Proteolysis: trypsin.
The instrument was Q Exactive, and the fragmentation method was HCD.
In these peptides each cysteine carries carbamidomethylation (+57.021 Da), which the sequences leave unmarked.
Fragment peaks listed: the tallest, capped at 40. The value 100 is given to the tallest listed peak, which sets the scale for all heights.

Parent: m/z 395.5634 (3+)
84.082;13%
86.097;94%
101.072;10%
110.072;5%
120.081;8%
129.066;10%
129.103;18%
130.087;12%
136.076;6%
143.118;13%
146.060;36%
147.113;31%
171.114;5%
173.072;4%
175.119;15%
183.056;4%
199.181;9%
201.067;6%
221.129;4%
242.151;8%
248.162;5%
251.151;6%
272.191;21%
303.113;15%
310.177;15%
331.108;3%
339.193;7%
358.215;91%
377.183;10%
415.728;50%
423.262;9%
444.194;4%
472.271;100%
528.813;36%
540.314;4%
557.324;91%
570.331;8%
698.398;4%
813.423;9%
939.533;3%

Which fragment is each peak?
y1 175.12 | y4(2+) 272.19 | y6(2+) 358.22 | y7(2+) 415.73 | y8(2+) 472.27 | y9(2+) 528.81 | y10(2+) 557.32 | b2 129.07 | b3 242.15 | y6-NH3 698.40 | y7-NH3 813.42 | a2 101.07 | int(GL-CO) 143.12 | int(GL) 171.11 | immonium L/I 86.10

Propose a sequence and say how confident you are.
AGLLDGDRVLR (99%)

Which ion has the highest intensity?
The identity of the m/z 472.271 peak is y8(2+): the last 8 residues (LDGDRVLR), charge 2+.

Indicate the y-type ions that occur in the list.
y1, y4, y6, y7, y8, y9 and y10.